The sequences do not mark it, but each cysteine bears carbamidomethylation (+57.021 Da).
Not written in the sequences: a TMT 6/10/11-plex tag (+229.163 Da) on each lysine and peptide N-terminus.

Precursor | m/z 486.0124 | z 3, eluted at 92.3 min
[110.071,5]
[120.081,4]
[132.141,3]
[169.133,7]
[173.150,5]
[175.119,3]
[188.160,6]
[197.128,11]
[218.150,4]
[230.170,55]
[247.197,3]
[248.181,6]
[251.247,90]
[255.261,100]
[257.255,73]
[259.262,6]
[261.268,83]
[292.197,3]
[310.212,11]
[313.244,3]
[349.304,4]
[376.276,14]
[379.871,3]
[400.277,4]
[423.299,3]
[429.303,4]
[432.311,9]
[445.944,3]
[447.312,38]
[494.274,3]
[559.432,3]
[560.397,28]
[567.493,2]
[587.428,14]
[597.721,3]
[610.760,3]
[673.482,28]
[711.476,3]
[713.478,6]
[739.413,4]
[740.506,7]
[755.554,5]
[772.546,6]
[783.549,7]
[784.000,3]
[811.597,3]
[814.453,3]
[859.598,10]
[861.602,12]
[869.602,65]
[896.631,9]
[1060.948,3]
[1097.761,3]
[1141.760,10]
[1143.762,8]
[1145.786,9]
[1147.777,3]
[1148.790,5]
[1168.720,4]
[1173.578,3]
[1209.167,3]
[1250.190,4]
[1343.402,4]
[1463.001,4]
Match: KPVLIAK (99%)
Modified residues: only the fixed ones
Elemental formula: C61[13C]12H129N12[15N]3O14
Calculated mass: 1455.0157 Da
Precursor mass error: -0.2 ppm
Matched intensity: 34%
Backbone bonds with an ion: 6 of 6
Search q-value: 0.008
From protein: Elongation factor 1-delta (MGAL_10B031759, A0A8B6E013)
Species: Mytilus galloprovincialis
Precursor neutral mass: 1455.015 Da
Fragment ions:
376.276 y1+ +K
447.312 y2+ +A
560.397 y3+ +I
673.482 y4+ +L
772.546 y5+ +V
869.602 y6+ +P
587.428 b1+ +K
783.549 b3+ +PV
896.631 b4+ +L
429.303 y2-H2O+
559.432 a1+
755.554 a3+
310.212 int. PVL
423.299 int. PVLI
230.170 whole tag

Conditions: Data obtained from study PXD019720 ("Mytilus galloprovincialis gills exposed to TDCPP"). The specimen is from Mytilus galloprovincialis. The sample: run type: fraction series; material: gills; mixed conditions: control, solvent control (acetone) and TDCPP 10 µg/L at 7 and 28 days; extract: high pH reversed-phase peptide fraction; fraction: fraction 8. Digested with trypsin. The instrument in this experiment was LTQ Orbitrap Elite.